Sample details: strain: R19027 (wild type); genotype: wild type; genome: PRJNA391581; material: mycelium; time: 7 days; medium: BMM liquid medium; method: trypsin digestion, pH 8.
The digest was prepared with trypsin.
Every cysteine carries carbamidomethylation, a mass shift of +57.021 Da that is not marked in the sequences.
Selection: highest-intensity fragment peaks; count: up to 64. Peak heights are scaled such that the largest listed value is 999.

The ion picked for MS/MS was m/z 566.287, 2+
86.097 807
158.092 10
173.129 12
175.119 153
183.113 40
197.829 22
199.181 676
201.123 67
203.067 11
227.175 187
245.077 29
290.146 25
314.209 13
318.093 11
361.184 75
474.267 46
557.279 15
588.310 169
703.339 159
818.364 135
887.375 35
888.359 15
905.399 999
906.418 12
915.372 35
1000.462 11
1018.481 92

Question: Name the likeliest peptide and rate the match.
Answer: LLSDDNLADR (very strong)

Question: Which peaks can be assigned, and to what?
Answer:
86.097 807 imm. L/I
158.092 10 y1-NH3
173.129 12 int LS-CO
175.119 153 y1
183.113 40 int LS-H2O
197.829 22 ?
199.181 676 a2
201.123 67 int LS
203.067 11 int SD
227.175 187 b2
245.077 29 ?
290.146 25 y2
314.209 13 b3
318.093 11 int SDD
361.184 75 y3
474.267 46 y4
557.279 15 parent-H2O²⁺
588.310 169 y5
703.339 159 y6
818.364 135 y7
887.375 35 ?
888.359 15 ?
905.399 999 y8
906.418 12 ?
915.372 35 ?
1000.462 11 y9-H2O
1018.481 92 y9

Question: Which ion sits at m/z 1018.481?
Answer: m/z 1018.481 is due to y9, that is, the last 9 residues (LSDDNLADR), charge 1+.